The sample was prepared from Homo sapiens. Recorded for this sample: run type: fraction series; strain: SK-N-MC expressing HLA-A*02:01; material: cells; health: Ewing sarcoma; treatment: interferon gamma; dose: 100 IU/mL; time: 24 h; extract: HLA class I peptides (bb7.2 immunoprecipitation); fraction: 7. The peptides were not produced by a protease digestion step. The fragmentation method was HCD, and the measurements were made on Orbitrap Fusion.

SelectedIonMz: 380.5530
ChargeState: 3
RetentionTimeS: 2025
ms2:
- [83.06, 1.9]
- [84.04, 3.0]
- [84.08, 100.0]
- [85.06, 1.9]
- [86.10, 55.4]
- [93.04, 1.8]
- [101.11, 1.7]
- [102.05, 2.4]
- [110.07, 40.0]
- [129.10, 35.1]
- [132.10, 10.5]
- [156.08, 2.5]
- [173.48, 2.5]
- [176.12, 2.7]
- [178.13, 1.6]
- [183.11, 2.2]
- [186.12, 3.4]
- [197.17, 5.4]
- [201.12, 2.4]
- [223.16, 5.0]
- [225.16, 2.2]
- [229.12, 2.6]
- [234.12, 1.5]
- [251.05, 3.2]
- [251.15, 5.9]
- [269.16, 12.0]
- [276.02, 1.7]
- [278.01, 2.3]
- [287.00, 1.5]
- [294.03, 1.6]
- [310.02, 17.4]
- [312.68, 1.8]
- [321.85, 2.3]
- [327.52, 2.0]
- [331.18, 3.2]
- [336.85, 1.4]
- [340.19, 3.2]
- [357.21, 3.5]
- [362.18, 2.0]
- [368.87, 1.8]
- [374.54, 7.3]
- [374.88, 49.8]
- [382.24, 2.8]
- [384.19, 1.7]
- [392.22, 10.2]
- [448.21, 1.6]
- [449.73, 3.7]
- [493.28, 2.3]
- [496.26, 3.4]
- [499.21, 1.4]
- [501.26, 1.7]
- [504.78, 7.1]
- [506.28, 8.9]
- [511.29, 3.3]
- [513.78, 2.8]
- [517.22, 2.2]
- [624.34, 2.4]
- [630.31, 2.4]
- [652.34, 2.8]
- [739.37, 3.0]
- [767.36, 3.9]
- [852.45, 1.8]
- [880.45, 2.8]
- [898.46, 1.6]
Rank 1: KLDSGKELHI
Confidence: near certain
Also possible: none
Monoisotopic mass: 1138.6346 Da | Mass error: +2.2 ppm | Intensity explained: 73% | Cleavages seen: 8 of 9 | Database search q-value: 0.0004 | Precursor neutral mass: 1138.637 Da | Order not fixed by the main ion series: S4-G5
Annotated peaks: y1 (132.10), y2 (269.16), y3 (382.24), y4 (511.29), y7++ (392.22), y8 (898.46), y8++ (449.73), y9++ (506.28), b3 (357.21), b5 (501.26), b9++ (504.78), y2-H2O (251.15), y4-H2O (493.28), y8-H2O (880.45), b2-NH3 (225.16), b3-NH3 (340.19), b9-NH3++ (496.26), a1 (101.11), precursor-H2O+++ (374.54), precursor-NH3+++ (374.88), internal GK (186.12), internal LD-CO (201.12), internal LD (229.12), immonium E-H2O (84.04), immonium K-NH3 (84.08), immonium L/I (86.10), immonium E (102.05), immonium H (110.07)